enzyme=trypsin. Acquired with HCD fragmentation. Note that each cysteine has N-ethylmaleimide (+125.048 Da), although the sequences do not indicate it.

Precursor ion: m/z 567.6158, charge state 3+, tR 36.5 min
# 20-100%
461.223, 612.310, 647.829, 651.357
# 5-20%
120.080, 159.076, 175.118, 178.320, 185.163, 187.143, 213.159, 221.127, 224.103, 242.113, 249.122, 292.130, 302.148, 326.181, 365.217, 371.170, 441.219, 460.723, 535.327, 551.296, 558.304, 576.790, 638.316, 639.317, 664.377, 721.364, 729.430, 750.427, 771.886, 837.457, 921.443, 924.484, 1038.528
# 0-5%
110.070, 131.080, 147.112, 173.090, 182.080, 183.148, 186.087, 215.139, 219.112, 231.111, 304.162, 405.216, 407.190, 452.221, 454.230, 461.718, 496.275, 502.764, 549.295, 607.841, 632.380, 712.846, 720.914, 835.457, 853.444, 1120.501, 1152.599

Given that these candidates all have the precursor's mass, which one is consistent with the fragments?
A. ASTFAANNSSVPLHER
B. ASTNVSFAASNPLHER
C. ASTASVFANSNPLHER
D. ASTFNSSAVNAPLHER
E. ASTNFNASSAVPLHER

It is A, ASTFAANNSSVPLHER. How many b and y ions match? 16 for A, 8 for B, 8 for C, 10 for D and 9 for E.

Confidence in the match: very high
Assigned peaks: 651.357: y5 | 647.829: y12++ | 612.310: y11++ | 837.457: y7 | 721.364: y13++ | 639.317: y12-NH3++ | 221.127: internal TF-CO | 326.181: y5++ | 750.427: y6 | 242.113: b3-H2O | 924.484: y8 | 441.219: y3 | 120.080: immonium F | 576.790: y10++ | 175.118: y1 | 771.886: y14++ | 249.122: internal TF | 1038.528: y9 | 159.076: b2 | 371.170: internal AANN | 131.080: a2 | 186.087: internal AN | 304.162: y2 | 219.112: internal FA | 231.111: internal TF-H2O | 110.070: immonium H | 712.846: y13-NH3++ | 407.190: b4 | 454.230: y8-NH3++